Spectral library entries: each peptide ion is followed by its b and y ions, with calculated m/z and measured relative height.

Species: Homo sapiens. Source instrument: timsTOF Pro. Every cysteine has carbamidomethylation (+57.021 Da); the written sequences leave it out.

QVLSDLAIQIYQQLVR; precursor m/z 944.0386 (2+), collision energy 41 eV
228.134 100 b2
515.330 66 y4
543.277 82 b5
643.389 84 y5
656.361 41 b6
727.398 54 b7
806.452 65 y6
840.483 83 b8
919.536 10 y7
968.541 84 b9
1047.595 70 y8
1081.625 40 b10
1231.716 43 y10

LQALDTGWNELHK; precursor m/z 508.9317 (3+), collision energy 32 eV
284.172 48 y2
492.749 100 y8^2
640.341 97 y5
826.421 53 y6
883.442 52 y7
984.490 49 y8

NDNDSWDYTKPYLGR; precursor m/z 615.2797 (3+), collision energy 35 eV
230.077 20 b2
345.224 68 y3
417.745 39 y7^2
459.147 15 b4
499.277 44 y8^2
508.288 43 y4
556.790 49 y9^2
605.341 100 y5
649.830 35 y10^2
693.346 49 y11^2
733.436 23 y6
807.881 29 y13^2
834.483 63 y7
997.547 29 y8
1112.573 30 y9

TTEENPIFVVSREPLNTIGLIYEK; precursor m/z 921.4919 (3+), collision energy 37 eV
439.219 100 y3
461.188 29 b4
552.303 51 y4
575.231 81 b5
630.864 93 y11^2
672.284 82 b6
785.368 27 b7
816.951 74 y14^2
866.486 97 y15^2
1046.096 39 y18^2
1049.544 45 b19^2
1094.622 70 y19^2
1130.573 45 b10
1280.687 50 y22^2